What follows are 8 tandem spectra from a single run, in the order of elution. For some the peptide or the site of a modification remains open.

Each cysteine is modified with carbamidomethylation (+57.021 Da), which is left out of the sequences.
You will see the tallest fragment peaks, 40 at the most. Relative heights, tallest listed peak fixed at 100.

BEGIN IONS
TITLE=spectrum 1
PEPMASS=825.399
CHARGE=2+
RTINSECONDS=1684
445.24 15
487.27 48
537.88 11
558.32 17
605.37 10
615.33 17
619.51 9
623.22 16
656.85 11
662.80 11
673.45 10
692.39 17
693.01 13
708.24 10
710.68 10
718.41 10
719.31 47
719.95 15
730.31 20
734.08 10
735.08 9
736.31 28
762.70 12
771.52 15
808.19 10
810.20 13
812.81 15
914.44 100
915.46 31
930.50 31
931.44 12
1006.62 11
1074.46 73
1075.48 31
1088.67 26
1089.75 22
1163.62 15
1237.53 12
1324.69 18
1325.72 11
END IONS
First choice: VIISYCPSN[+0.9840]GAPNTR (very high)
Peak identities:
487.27,y4
615.33,y6
730.31,y7
914.44,y9
1074.46,y10
537.88,y10++
1237.53,y11
619.51,y11++
1324.69,y12
662.80,y12++
719.31,y13++
736.31,b6
1163.62,b11
718.41,b6-H2O
558.32,y5 or b5-H2O
915.46,y9 isotope
1075.48,y10 isotope
1325.72,y12 isotope

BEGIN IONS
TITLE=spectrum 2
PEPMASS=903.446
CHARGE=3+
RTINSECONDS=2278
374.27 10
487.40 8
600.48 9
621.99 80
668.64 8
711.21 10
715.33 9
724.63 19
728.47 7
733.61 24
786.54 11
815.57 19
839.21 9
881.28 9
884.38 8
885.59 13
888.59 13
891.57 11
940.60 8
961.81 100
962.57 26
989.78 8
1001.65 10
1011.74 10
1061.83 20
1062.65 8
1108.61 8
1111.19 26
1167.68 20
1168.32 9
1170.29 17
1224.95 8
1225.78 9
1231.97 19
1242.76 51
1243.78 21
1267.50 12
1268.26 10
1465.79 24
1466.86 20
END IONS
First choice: IALENAHSSNAGN[+0.9840]GEPGSSVSQILAQR (low); IALENAHSSNAGNGEPGSSVSQILAQR selected as M+1 (very low)
Deamidation and a 13C precursor both add about 1 Da.
Peak identities, taking the likeliest candidate:
374.27,y3
487.40,y4
600.48,y5
728.47,y6
815.57,y7
1001.65,y9
1242.76,y12
621.99,y12++
715.33,y14++
1108.61,b11
1168.32,b24++
1267.50,b26++
1225.78,y12-NH3
884.38,y18-H2O++
1243.78,y12 isotope

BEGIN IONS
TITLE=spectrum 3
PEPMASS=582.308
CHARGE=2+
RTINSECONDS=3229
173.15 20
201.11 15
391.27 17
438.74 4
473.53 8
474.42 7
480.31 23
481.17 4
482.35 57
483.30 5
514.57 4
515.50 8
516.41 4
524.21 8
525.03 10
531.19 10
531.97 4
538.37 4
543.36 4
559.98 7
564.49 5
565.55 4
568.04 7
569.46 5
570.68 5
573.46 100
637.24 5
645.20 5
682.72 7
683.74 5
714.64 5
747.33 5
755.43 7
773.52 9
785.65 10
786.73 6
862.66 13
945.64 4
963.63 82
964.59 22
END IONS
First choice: TVTN[+0.9840]GLWPFK (very high)
Peak identities:
391.27,y3
862.66,y7
963.63,y8
482.35,y8++
201.11,b2
773.52,b7
945.64,y8-H2O
569.46,b6-H2O
755.43,b7-H2O
173.15,a2
573.46,precursor-H2O++
964.59,y8 isotope

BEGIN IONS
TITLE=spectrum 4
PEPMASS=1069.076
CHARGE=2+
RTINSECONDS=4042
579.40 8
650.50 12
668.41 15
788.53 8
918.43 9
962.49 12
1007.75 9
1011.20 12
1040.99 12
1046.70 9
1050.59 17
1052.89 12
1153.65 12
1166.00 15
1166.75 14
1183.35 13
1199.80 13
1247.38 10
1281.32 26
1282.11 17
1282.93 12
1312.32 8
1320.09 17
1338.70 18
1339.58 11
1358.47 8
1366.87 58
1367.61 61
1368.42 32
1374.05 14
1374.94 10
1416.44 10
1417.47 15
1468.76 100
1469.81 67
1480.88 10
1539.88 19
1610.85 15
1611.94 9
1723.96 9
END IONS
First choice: ELGILAAPMSTTYATQLSLR selected as M+1 (high)
Peak identities:
788.53,y7
1153.65,y10
1468.76,y13
1539.88,y14
1610.85,y15
1723.96,y16
668.41,b7
579.40,b6-H2O
650.50,b7-H2O
1469.81,y13 isotope
1611.94,y15 isotope

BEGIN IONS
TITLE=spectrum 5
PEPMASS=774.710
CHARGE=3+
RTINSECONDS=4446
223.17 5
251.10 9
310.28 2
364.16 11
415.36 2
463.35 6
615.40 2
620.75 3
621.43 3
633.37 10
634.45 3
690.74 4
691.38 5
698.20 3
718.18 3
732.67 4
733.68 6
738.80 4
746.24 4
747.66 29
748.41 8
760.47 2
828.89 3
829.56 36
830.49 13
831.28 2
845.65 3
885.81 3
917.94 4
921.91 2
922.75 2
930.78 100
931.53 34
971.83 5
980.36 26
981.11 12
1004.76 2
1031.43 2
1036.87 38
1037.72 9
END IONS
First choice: unidentified

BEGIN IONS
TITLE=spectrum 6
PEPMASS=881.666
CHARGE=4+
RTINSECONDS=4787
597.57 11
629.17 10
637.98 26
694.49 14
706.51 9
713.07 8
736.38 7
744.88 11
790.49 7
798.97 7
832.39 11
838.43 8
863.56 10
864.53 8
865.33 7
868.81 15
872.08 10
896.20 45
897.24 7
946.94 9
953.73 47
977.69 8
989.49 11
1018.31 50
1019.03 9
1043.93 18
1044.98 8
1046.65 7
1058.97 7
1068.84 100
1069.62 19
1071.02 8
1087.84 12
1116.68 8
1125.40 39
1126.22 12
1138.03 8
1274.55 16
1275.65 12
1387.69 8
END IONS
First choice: QGTFDEAFTNYITEDPVTNDIFVDERNPFK selected as M+1 (low)
Peak identities:
790.49,y6
896.20,y15++
953.73,y16++
1018.31,y17++
1068.84,y18++
713.07,y18+++
1125.40,y19++
1274.55,b11
637.98,b11++
694.49,b12++
1275.65,b11 isotope

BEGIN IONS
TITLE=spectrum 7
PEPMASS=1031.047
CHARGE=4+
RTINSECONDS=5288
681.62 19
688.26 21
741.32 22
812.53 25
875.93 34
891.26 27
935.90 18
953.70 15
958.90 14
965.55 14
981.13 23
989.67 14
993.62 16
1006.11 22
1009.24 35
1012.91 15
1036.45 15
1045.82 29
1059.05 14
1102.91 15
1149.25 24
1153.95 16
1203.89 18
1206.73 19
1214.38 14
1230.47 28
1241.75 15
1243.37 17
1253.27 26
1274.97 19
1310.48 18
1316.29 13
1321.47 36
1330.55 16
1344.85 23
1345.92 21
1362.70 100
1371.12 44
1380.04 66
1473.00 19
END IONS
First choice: QSMQGLMPLLSLHADQPIGAGDVVLSVPYLSTLNAQTVR selected as M+1 (high)
Peak identities:
688.26,y6
989.67,y9
1362.70,y12
875.93,b16++
981.13,b18++
1009.24,b19++
1230.47,b24++
1330.55,b26++
1380.04,b27++
1321.47,b26-H2O++
1371.12,b27-H2O++ or b27-NH3++

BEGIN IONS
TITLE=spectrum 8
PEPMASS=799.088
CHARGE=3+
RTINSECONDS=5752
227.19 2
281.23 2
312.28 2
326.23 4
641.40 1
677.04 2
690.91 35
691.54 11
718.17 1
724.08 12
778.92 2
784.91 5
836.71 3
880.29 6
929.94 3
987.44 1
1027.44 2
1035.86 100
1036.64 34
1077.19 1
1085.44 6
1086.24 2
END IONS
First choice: LLVPDVSPLSPTAESLLSMFEK with a sodium ion in place of a proton (+21.982 Da) (unlocalised) (low)
Peak identities:
836.71,y15++
880.29,y16++
929.94,y17++
1035.86,y19++
1085.44,y20++
227.19,b2
326.23,b3

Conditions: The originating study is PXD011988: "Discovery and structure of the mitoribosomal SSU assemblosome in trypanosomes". Organism: Trypanosoma brucei brucei TREU927. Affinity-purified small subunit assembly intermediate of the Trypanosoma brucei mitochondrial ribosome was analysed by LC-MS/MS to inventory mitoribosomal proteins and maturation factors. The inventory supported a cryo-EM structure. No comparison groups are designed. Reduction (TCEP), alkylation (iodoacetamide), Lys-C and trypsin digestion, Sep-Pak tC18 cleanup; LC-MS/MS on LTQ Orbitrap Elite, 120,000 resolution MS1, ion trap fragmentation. Sample conditions: strain: TREU927; material: affinity-purified mitoribosomal small subunit assembly intermediate. Digestion: trypsin. For these measurements the instrument was LTQ Orbitrap Elite. Fragments were measured at unit resolution, so match them within 0.5 m/z.